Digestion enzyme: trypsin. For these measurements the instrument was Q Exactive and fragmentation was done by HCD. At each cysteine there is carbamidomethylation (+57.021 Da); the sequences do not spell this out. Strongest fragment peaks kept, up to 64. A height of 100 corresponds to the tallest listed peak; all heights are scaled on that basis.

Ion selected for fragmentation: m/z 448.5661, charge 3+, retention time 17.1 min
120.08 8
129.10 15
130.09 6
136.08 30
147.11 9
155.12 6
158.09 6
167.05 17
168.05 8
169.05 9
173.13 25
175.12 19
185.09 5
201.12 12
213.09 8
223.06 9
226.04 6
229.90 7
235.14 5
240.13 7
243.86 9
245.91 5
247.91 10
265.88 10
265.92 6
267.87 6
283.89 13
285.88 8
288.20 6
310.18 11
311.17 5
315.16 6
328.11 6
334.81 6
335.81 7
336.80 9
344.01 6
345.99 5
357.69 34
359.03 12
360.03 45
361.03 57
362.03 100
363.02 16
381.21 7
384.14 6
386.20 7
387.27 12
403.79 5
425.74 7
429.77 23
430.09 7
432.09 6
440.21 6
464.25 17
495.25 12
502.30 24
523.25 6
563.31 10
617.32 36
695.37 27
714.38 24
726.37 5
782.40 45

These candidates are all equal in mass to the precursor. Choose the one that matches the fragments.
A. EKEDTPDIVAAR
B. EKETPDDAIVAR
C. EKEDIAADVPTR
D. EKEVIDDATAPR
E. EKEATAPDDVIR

Option E: EKEATAPDDVIR. Matched b and y ion counts: 1 for A, 1 for B, 1 for C, 3 for D and 7 for E.

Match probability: 99%
Explained peaks: 175.12: y1, 288.20: y2, 387.27: y3, 502.30: y4, 617.32: y5, 714.38: y6, 357.69: y6++, 158.09: y1-NH3, 240.13: b2-H2O, 185.09: b3-H2O++, 440.21: b4-H2O